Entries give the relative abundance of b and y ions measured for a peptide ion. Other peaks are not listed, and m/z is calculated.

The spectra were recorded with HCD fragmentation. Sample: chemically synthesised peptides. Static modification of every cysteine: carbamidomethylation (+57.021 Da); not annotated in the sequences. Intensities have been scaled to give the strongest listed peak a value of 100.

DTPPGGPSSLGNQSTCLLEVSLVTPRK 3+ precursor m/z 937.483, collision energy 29
147.1128	9 [y1]
217.0819	9 [b2]
314.1347	2 [b3]
400.2667	31 [y3]
400.7531	4 [y7^2+]
450.2873	7 [y8^2+]
468.2089	2 [b5]
501.3144	62 [y4]
514.8086	9 [y9^2+]
525.2303	7 [b6]
600.3828	49 [y5]
707.9080	4 [y12^2+]
713.4669	31 [y6]
758.4318	2 [y13^2+]
800.4988	100 [y7]
899.5673	56 [y8]
922.9986	4 [y16^2+]
951.5093	11 [y17^2+]
1008.0513	7 [y18^2+]
1028.6099	64 [y9]
1141.6940	42 [y10]
1143.6097	22 [y21^2+]
1172.1205	7 [y22^2+]
1200.6312	13 [y23^2+]
1249.1576	67 [y24^2+]
1254.7780	9 [y11]
1297.6840	13 [y25^2+]
1414.8086	9 [y12]
1515.8563	4 [y13]
1602.8883	7 [y14]

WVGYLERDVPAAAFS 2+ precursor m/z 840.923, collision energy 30
106.0499	2 [y1]
253.1183	84 [y2]
286.1550	42 [b2]
324.1554	6 [y3]
343.1765	14 [b3]
395.1925	4 [y4]
506.2398	5 [b4]
510.2509	2 [b8^2+]
559.7851	12 [b9^2+]
563.2824	42 [y6]
608.3115	10 [b10^2+]
619.3239	3 [b5]
643.8300	30 [b11^2+]
679.3486	29 [b12^2+]
714.8671	16 [b13^2+]
904.4676	5 [b7]
933.4789	7 [y9]
1019.4945	44 [b8]
1062.5215	9 [y10]
1118.5629	100 [b9]
1175.6055	13 [y11]
1286.6528	19 [b11]
1338.6688	5 [y12]
1357.6899	32 [b12]
1395.6903	52 [y13]
1428.7271	72 [b13]
1494.7587	4 [y14]

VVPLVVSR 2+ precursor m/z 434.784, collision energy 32
175.1190	15 [y1]
199.1441	12 [b2]
262.1510	5 [y2]
335.7159	54 [y6^2+]
361.2194	24 [y3]
409.2809	3 [b4]
460.2878	95 [y4]
573.3719	55 [y5]
670.4246	100 [y6]

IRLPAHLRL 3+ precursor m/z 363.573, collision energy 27
132.1019	3 [y1]
192.1419	5 [b3^2+]
240.6683	5 [b4^2+]
269.6766	59 [y4^2+]
270.1924	24 [b2]
288.2030	37 [y2]
305.1952	2 [y5^2+]
344.7163	9 [b6^2+]
353.7216	11 [y6^2+]
383.2765	84 [b3]
401.2871	100 [y3]
410.2636	4 [y7^2+]
488.3141	16 [y8^2+]
538.3460	68 [y4]
551.3664	94 [b5]
609.3831	22 [y5]
688.4253	3 [b6]
706.4359	8 [y6]